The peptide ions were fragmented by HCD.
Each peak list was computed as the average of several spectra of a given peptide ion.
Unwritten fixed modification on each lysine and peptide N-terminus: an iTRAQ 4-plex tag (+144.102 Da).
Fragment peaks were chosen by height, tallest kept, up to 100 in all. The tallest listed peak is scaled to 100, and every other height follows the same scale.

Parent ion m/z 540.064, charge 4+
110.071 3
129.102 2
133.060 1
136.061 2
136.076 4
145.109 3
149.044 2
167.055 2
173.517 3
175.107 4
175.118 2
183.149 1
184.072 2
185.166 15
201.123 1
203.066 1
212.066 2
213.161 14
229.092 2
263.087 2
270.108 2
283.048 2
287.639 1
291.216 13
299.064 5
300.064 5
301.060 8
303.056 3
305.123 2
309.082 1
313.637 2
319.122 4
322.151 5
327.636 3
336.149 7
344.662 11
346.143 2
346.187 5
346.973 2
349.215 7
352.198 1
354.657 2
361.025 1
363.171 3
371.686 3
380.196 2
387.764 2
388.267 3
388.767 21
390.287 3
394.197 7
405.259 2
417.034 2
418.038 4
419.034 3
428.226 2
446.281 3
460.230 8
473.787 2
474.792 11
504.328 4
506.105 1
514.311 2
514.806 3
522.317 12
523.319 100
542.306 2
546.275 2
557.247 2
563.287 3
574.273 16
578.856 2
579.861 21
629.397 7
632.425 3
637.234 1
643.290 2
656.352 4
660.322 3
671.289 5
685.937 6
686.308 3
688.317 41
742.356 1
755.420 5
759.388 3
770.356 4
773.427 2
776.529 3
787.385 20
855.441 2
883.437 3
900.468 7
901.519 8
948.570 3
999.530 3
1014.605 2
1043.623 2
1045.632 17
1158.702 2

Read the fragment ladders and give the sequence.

The precursor at m/z 540.064, charge 4+, has a neutral mass of 2156.227 Da.

We read the y series from the C-terminus, starting from water plus a proton (19.018):
y1 291.216: +272.198 = K(+144.10)
y2 390.287: +99.071 = V
y3 504.328: +114.041 = N
y4 776.529: +272.201 = K(+144.10)
y6 948.570: +172.041 = tentatively D + G, order unknown
y7 1045.632: +97.062 = P
The last y ion falls 1111.60 short of MH+, which corresponds to a gap (residues unknown)

From a start of one proton (1.007), the b ions read from the N-terminal end:
b2 346.187: +345.180 = tentatively N + S, after taking off the terminal +144.10, order unknown
b3 460.230: +114.043 = N
b4 574.273: +114.043 = N
b5 688.317: +114.044 = N
b6 787.385: +99.068 = V
b7 900.468: +113.083 = L/I

Across the two ladders, b 900.468 to the complement of y 1045.632: 212.14 = tentatively L/I + V, order unknown

Result: [345.180 Da]NNNVL[212.14 Da]P[172.041 Da]KNVK, incomplete where a mass is shown. Read L as L or I.

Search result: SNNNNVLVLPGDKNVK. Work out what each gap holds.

[+144.1021]-SN weighs 345.177, for the gap of 345.180.
VL weighs 212.152, for the gap of 212.14.
GD weighs 172.048, for the gap of 172.041.
Its calculated mass is 2156.228 Da, and the precursor gives 2156.227.

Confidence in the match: 0.99
Labelled peaks:
whole tag: 145.109
int. VL-CO: 185.166
int. VL: 213.161
int. NN: 229.092
int. PGD: 270.108
y1+: 291.216
b2+: 346.187
y7+++: 349.215
y4++: 388.767
y2+: 390.287
y5++: 446.281
b3+: 460.230
y6++: 474.792
y3+: 504.328
y7-H2O++: 514.311
y7-NH3++: 514.806
y7++: 523.319
int. PGDK: 542.306
a4+: 546.275
b4-NH3+: 557.247
b4+: 574.273
y8++: 579.861
y9++: 629.397
int. PGDKN: 656.352
a5+: 660.322
b5-NH3+: 671.289
y10++: 685.937
b5+: 688.317
int. PGDKNV: 755.420
a6+: 759.388
b6-NH3+: 770.356
y4+: 776.529
b6+: 787.385
b7-NH3+: 883.437
b7+: 900.468
y6+: 948.570
y7+: 1045.632